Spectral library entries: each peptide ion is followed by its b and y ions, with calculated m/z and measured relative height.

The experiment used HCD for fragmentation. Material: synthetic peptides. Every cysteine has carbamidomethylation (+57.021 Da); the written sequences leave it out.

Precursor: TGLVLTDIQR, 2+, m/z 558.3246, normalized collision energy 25
159.076	8.0 [b2]
175.119	3.0 [y1]
272.160	67.0 [b3]
303.178	3.0 [y2]
371.229	34.0 [b4]
373.214	2.0 [y6²⁺]
416.262	6.0 [y3]
422.748	4.0 [y7²⁺]
479.290	5.0 [y8²⁺]
484.313	12.0 [b5]
531.289	14.0 [y4]
585.361	2.0 [b6]
632.336	63.0 [y5]
700.388	1.0 [b7]
745.420	100.0 [y6]
844.489	45.0 [y7]
957.573	3.0 [y8]
1014.594	1.0 [y9]

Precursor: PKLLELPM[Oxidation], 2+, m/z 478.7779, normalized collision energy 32
166.053	18.0 [y1]
226.155	11.0 [b2]
263.106	100.0 [y2]
339.239	8.0 [b3]
376.190	6.0 [y3]
452.323	5.0 [b4]
581.366	11.0 [b5]
694.450	16.0 [b6]

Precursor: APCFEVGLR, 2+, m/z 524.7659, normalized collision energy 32
169.097	12.0 [b2]
175.119	9.0 [y1]
288.203	3.0 [y2]
329.128	11.0 [b3]
345.224	13.0 [y3]
440.721	8.0 [y7²⁺]
444.293	18.0 [y4]
476.196	1.0 [b4]
489.247	100.0 [y8²⁺]
573.336	28.0 [y5]
720.404	59.0 [y6]
880.435	68.0 [y7]
977.487	5.0 [y8]

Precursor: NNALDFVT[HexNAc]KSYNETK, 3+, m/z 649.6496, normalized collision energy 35
147.113	15.0 [y1]
229.093	100.0 [b2]
248.160	33.0 [y2]
300.130	72.0 [b3]
377.203	6.0 [y3]
413.214	3.0 [b4]
491.246	15.0 [y4]
528.241	5.0 [b5]
647.320	2.0 [b10²⁺]
654.309	13.0 [y5]
675.310	2.0 [b6]
741.341	57.0 [y6]
869.436	24.0 [y7]